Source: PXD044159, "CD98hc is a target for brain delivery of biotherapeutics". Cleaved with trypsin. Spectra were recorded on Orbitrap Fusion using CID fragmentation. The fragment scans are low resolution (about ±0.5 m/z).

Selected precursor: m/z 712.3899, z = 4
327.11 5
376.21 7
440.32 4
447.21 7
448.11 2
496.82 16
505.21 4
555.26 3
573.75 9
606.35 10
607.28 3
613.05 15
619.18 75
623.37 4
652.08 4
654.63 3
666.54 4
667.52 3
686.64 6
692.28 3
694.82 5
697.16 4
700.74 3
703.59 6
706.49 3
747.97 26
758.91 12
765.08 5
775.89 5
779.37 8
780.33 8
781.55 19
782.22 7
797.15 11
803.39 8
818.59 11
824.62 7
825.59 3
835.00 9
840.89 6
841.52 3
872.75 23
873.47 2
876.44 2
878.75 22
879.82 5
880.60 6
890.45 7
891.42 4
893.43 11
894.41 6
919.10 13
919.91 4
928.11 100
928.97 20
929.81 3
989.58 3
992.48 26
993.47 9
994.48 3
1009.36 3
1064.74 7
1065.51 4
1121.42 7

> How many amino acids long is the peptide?
Length: 26 residues.

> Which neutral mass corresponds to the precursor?
A neutral mass of 2845.530 Da follows from (m/z − 1.00728) × 4.

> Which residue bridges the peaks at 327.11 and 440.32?
Gap: 113.21 | Match: leucine or isoleucine (L/I) | Residue mass: 113.08

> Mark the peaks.
y1: 376.21
y2: 505.21
y3: 606.35
y17++: 928.11
y17+++: 619.18
y24+++: 878.75
b3: 327.11
b4: 440.32
b5: 555.26
b8: 893.43
b9: 992.48
b9++: 496.82
b11++: 573.75
y17-H2O++: 919.10
b8-NH3: 876.44
y3 13C: 607.28
b8 13C: 894.41
b9 13C: 993.47

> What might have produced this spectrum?
1. NVLLDPQLVPGGGASEMAVAHALTEK(tmt) (0.99)

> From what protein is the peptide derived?
T-complex protein 1 subunit gamma (CCT3, P49368), residues 400 to 425.

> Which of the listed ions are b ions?
b3, b4, b5, b8, b9 and b11.

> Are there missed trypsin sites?
No, none.